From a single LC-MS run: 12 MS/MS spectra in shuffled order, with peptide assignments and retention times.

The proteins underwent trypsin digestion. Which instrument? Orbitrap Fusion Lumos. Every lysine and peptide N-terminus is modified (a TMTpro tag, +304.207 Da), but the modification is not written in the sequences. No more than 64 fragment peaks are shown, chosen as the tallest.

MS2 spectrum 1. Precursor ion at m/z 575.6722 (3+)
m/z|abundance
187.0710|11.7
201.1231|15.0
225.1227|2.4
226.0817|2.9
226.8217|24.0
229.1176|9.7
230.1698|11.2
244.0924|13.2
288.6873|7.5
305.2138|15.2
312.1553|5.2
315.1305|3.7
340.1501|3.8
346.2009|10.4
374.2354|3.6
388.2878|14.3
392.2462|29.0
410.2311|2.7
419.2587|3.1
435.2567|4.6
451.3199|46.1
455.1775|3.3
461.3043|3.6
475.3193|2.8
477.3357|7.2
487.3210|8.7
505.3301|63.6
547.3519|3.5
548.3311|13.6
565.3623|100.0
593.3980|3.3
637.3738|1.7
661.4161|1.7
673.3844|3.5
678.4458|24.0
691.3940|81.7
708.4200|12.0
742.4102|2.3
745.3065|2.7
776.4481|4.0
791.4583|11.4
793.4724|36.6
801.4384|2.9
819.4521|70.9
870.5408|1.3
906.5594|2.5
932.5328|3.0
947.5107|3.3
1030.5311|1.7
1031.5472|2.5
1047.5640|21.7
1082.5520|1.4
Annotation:
y1 451.3199
y2 565.3623
y3 678.4458
y4 793.4724
y5 906.5594
b1 392.2462
b2 505.3301
b4 691.3940
b5 819.4521
b6 932.5328
b7 1047.5640
y2-H2O 547.3519
y2-NH3 548.3311
y3-NH3 661.4161
y4-NH3 776.4481
b2-H2O 487.3210
b4-H2O 673.3844
b5-H2O 801.4384
b7-NH3 1030.5311
a2 477.3357
a5 791.4583
AD internal 187.0710
ID-CO internal 201.1231
ID internal 229.1176
DQ internal 244.0924
ADQ internal 315.1305
whole tag 305.2138
Candidate sequences:
- SIADQIDINK - 0.99
Elution time: 65.3 minutes

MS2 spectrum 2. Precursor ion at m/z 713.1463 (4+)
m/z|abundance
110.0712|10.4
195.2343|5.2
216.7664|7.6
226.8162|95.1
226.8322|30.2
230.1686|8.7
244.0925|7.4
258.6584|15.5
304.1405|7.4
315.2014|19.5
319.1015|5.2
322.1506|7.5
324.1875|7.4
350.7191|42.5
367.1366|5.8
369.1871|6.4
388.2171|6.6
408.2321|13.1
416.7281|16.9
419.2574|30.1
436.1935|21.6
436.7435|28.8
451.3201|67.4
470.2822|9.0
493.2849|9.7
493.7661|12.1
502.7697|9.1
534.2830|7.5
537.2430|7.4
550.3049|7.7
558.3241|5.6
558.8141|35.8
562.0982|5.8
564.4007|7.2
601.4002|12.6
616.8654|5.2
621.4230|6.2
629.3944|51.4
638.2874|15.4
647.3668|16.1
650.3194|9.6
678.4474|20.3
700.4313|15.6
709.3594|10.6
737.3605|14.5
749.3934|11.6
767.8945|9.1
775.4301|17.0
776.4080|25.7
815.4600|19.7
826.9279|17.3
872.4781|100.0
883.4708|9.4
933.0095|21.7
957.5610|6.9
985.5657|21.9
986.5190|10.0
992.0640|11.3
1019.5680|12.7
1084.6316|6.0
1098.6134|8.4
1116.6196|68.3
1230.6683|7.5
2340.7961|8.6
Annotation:
y1 451.3201
y2 564.4007
y3 621.4230
y4 678.4474
y7 1019.5680
y8 1116.6196
y8^2 558.8141
y9 1230.6683
y12^2 776.4080
y13^2 826.9279
y14^2 883.4708
y15^2 933.0095
b2 419.2574
b4 629.3944
b5 700.4313
b6 815.4600
b7 872.4781
b8 985.5657
b9 1084.6316
y8-H2O 1098.6134
y8-NH3^2 550.3049
y12-NH3^2 767.8945
a4 601.4002
ADG internal 244.0925
PSH-H2O internal 304.1405
PSH internal 322.1506
PSHN internal 436.1935
imm(H) 110.0712
Candidate sequences:
- GGPLADGIVITPSHNPPEDGGIK - 0.99
Elution time: 70.8 minutes

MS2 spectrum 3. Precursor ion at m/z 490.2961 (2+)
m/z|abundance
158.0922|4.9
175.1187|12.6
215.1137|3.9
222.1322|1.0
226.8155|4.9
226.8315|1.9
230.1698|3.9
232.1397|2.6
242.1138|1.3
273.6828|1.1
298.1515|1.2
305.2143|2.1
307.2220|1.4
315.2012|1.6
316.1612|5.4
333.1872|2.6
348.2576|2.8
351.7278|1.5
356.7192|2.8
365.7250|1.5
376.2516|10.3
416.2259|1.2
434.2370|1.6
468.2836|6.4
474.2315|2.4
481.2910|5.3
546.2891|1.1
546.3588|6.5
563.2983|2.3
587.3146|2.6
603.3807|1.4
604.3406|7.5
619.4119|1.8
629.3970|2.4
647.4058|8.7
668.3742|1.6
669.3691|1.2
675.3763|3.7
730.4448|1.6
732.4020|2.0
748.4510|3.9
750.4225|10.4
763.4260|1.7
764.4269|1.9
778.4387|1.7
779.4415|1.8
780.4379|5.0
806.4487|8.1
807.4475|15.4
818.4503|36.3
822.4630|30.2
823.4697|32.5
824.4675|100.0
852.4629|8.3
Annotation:
y1 175.1187
y2 232.1397
y3 333.1872
y4 434.2370
y6 604.3406
b1 376.2516
b3 546.3588
b4 647.4058
b5 748.4510
y1-NH3 158.0922
y2-NH3 215.1137
y3-NH3 316.1612
y4-H2O 416.2259
y5-NH3 474.2315
y6-NH3 587.3146
b4-H2O 629.3970
b5-H2O 730.4448
a1 348.2576
a4 619.4119
parent-H2O^2 481.2910
whole tag 305.2143
Candidate sequences:
- AIGTTGR - 0.99
Elution time: 32.2 minutes

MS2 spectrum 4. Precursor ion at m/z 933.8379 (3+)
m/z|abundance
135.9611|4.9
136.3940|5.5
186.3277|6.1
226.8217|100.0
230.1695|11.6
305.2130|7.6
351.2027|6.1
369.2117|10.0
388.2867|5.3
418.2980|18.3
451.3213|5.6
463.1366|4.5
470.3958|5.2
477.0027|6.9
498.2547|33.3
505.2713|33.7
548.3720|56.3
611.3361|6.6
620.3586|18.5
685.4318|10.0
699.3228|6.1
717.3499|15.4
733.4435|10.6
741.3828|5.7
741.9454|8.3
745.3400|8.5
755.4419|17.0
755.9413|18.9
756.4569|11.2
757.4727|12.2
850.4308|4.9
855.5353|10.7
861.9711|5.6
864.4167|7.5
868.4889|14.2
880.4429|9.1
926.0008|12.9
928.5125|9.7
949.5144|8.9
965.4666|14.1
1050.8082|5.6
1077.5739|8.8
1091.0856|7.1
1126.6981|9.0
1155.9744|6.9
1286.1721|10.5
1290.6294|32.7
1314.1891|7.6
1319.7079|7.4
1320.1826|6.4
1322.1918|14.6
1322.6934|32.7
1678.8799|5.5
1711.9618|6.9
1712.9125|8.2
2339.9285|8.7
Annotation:
y4 505.2713
y6 717.3499
y7 864.4167
y8 965.4666
y11 1290.6294
y12^2 861.9711
y13^2 926.0008
b1 418.2980
b3 620.3586
b4 733.4435
b6 949.5144
b7 1077.5739
b8^2 755.4419
b10^2 868.4889
whole tag 305.2130
b8^2 M+1 755.9413
Candidate sequences:
- ISDLTDQKPEVTFPDTQTR - 0.99
Elution time: 71.8 minutes

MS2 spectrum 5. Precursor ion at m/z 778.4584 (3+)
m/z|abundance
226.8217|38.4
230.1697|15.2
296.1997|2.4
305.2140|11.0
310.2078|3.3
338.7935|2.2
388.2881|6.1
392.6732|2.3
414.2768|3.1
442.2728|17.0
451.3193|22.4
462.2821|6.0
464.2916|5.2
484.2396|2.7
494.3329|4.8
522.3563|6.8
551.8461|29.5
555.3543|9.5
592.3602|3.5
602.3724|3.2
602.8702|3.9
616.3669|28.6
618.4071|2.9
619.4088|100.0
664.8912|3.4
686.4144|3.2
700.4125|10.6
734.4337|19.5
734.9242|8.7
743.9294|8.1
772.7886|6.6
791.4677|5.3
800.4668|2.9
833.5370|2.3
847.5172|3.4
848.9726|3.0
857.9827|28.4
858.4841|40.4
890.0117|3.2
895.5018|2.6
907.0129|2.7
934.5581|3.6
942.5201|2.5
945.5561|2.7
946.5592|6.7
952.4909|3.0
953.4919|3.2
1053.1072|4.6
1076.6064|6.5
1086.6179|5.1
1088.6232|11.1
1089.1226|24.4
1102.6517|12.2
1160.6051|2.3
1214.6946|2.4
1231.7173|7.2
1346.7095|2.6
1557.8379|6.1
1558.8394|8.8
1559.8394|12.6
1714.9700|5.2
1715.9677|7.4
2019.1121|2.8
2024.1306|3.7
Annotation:
y1 451.3193
y2 522.3563
y3 619.4088
y3^2 310.2078
y4 734.4337
y5 847.5172
y6 934.5581
y8 1102.6517
y10 1346.7095
y11^2 890.0117
y12^2 946.5592
b1 442.2728
b2 555.3543
b3^2 494.3329
b4^2 551.8461
b5 1231.7173
b5^2 616.3669
b6^2 664.8912
b7^2 700.4125
b8^2 743.9294
b9^2 800.4668
b10 1714.9700
b10^2 857.9827
b5-NH3 1214.6946
b8-H2O^2 734.9242
b9-H2O^2 791.4677
b10-H2O^2 848.9726
a1 414.2768
parent-NH3^3 772.7886
PASLD internal 484.2396
whole tag 305.2140
b10^2 M+1 858.4841
b10 M+1 1715.9677
Candidate sequences:
- HIKDEPASLDPAK - 0.99
Elution time: 52.1 minutes

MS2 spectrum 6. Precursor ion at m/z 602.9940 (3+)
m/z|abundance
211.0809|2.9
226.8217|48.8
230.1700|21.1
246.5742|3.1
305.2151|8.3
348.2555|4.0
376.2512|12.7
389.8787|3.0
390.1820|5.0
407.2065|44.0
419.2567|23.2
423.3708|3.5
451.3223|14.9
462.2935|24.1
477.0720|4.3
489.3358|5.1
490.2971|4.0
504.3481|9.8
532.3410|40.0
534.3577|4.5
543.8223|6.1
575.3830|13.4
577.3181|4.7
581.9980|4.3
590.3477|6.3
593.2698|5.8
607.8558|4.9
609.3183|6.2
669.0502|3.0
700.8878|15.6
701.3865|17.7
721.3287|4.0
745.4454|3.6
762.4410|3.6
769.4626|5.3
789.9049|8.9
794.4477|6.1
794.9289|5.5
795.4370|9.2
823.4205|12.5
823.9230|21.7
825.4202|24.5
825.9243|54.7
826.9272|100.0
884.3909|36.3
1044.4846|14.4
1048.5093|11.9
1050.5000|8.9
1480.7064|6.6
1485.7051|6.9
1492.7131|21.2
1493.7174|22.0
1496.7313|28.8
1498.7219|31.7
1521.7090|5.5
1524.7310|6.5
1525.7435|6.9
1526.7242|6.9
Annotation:
y3 407.2065
y5 593.2698
y6 721.3287
y7 884.3909
b1 376.2512
b3^2 462.2935
b4^2 543.8223
b5^2 607.8558
b7^2 700.8878
y3-NH3 390.1820
a1 348.2555
whole tag 305.2151
b7^2 M+1 701.3865
Candidate sequences:
- AKDYQADMTR - 0.99
Elution time: 42.3 minutes

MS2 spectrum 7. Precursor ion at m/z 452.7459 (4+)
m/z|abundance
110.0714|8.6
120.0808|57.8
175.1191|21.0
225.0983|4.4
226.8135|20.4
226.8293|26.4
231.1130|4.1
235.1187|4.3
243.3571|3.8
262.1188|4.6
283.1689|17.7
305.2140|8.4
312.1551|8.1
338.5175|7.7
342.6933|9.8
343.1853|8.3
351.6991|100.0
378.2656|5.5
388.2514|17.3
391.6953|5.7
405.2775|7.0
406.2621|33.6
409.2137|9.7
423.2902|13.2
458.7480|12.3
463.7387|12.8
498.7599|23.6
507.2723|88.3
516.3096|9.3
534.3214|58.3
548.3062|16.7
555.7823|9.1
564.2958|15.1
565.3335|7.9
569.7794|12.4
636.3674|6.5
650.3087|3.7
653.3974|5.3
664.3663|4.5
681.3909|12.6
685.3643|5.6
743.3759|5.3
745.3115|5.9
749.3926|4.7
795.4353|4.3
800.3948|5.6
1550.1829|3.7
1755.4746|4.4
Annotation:
y1 175.1191
y4 565.3335
y4^2 283.1689
y5^2 351.6991
y6^2 409.2137
y7^2 458.7480
y8^2 507.2723
y8^3 338.5175
y9^2 564.2958
b1 406.2621
b2 534.3214
b3 681.3909
b4 795.4353
y4-NH3 548.3062
y5-NH3 685.3643
y5-NH3^2 343.1853
y6-NH3 800.3948
y8-NH3^2 498.7599
y9-NH3^2 555.7823
b2-H2O 516.3096
b3-NH3 664.3663
a1 378.2656
a3 653.3974
HP internal 235.1187
FN internal 262.1188
PVD internal 312.1551
imm(H) 110.0714
imm(F) 120.0808
whole tag 305.2140
Candidate sequences:
- TQFNPVDHPHRR - 0.99
Elution time: 32.6 minutes

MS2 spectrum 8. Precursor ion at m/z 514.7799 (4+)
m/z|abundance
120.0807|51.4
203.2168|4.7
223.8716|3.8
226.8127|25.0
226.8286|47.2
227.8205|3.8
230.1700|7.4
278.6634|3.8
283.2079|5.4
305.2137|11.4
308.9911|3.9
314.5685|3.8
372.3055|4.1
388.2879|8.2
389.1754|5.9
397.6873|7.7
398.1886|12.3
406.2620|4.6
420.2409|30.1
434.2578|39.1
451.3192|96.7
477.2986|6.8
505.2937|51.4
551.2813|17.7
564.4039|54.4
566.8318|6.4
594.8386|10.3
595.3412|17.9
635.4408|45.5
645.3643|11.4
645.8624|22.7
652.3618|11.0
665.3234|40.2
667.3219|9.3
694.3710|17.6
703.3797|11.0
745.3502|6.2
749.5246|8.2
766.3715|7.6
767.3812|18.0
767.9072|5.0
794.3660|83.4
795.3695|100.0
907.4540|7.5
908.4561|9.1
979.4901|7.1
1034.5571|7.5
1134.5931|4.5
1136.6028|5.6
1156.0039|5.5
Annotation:
y1 451.3192
y7^2 594.8386
y8^2 645.3643
b1 434.2578
b2 505.2937
b3 652.3618
b6-H2O 907.4540
a1 406.2620
a2 477.2986
imm(F) 120.0807
whole tag 305.2137
Candidate sequences:
- EAFDTGVRYDFK - 0.99
Elution time: 66.7 minutes

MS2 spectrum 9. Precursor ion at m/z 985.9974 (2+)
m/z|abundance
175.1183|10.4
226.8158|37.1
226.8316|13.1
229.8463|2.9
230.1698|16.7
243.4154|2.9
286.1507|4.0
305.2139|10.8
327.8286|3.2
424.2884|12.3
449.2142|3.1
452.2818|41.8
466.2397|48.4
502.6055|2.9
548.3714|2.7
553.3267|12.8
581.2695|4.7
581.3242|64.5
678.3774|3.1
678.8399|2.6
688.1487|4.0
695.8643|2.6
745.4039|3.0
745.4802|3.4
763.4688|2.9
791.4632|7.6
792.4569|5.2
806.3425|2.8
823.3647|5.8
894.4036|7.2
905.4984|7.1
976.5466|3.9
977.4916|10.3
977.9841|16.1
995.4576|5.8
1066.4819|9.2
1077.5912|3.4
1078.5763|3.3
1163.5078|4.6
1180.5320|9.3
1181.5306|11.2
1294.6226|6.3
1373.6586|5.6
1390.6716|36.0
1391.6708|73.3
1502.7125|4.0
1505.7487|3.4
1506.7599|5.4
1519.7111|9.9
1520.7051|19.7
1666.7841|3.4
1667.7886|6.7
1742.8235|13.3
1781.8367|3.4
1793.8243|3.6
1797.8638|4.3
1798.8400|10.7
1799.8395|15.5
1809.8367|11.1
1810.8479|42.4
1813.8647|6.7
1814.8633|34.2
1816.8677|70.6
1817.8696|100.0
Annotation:
y1 175.1183
y3 466.2397
y4 581.2695
y6 823.3647
y7 894.4036
y8 995.4576
y9 1066.4819
y10 1180.5320
y12 1390.6716
y13 1519.7111
b1 452.2818
b2 581.3242
b3 678.3774
b4 791.4632
b5 905.4984
b6 976.5466
b7 1077.5912
b11 1505.7487
y2-NH3 286.1507
y3-NH3 449.2142
y6-NH3 806.3425
y10-NH3 1163.5078
y12-NH3 1373.6586
a1 424.2884
a2 553.3267
a4 763.4688
parent-NH3^2 977.4916
whole tag 305.2139
y10 M+1 1181.5306
b11 M+1 1506.7599
Candidate sequences:
- FEPLNATANQDYQR - 0.99
Elution time: 61.1 minutes

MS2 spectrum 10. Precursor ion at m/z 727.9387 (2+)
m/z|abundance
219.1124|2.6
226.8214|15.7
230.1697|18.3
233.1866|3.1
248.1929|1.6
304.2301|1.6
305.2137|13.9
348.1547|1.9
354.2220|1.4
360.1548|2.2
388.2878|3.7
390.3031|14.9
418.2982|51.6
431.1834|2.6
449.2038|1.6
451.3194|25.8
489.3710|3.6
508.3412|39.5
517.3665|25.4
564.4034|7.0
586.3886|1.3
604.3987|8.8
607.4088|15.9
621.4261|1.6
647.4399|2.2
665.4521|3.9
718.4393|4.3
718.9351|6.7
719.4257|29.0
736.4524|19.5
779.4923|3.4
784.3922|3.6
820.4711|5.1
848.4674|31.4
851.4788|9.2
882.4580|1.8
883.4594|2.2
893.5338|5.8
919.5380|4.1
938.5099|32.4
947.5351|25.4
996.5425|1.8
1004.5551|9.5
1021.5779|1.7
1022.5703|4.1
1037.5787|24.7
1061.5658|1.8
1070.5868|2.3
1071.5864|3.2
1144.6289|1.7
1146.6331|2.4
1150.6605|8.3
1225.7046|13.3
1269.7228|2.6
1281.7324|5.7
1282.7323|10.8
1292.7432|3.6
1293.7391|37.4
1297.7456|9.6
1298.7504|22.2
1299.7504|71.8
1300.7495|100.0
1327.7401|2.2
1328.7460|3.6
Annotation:
y1 451.3194
y2 508.3412
y3 607.4088
y4 736.4524
y5 851.4788
y6 938.5099
y7 1037.5787
b1 418.2982
b2 517.3665
b3 604.3987
b4 719.4257
b5 848.4674
b6 947.5351
b7 1004.5551
y4-H2O 718.4393
b3-H2O 586.3886
a1 390.3031
a2 489.3710
a5 820.4711
a6 919.5380
parent-H2O^2 718.9351
whole tag 305.2137
Candidate sequences:
- LVSDEVGK - 0.99
Elution time: 57.7 minutes

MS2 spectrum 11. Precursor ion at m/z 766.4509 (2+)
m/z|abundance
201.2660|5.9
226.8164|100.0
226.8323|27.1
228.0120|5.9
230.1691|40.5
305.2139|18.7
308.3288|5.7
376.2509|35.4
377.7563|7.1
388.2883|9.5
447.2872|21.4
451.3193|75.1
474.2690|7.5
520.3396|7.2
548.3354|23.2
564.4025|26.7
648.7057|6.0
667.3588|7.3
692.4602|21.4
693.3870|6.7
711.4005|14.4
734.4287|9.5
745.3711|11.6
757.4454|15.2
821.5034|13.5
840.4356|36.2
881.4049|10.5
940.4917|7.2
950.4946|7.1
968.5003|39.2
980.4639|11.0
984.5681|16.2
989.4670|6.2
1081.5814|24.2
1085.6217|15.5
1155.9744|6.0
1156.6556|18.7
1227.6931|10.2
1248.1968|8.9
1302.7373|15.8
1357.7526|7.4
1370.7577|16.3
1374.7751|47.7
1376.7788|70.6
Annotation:
y1 451.3193
y2 564.4025
y3 692.4602
y4 821.5034
y5 984.5681
y6 1085.6217
y7 1156.6556
b1 376.2509
b2 447.2872
b3 548.3354
b4 711.4005
b5 840.4356
b6 968.5003
b7 1081.5814
b4-H2O 693.3870
b6-H2O 950.4946
a3 520.3396
parent-H2O^2 757.4454
whole tag 305.2139
Candidate sequences:
- AATYEQIK - 0.99
Elution time: 54.1 minutes

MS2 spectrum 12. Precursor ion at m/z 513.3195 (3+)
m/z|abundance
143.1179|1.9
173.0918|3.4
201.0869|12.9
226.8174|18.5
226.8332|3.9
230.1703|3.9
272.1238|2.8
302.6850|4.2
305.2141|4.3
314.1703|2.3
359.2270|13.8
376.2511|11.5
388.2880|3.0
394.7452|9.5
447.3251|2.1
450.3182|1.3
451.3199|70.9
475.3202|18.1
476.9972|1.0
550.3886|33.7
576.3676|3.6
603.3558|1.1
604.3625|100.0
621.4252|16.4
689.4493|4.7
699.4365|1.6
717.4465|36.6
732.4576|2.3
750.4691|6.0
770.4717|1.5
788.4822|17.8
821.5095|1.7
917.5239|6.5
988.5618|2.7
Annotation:
y1 451.3199
y2 550.3886
y3 621.4252
y4 750.4691
y5 821.5095
b1 376.2511
b2 475.3202
b3 604.3625
b4 717.4465
b5 788.4822
b6 917.5239
b7 988.5618
y4-H2O 732.4576
b4-H2O 699.4365
b5-H2O 770.4717
a2 447.3251
a3 576.3676
a4 689.4493
AE-CO internal 173.0918
AE internal 201.0869
AEA internal 272.1238
EIA internal 314.1703
whole tag 305.2141
Candidate sequences:
- AVEIAEAVK - 0.99
Elution time: 67.8 minutes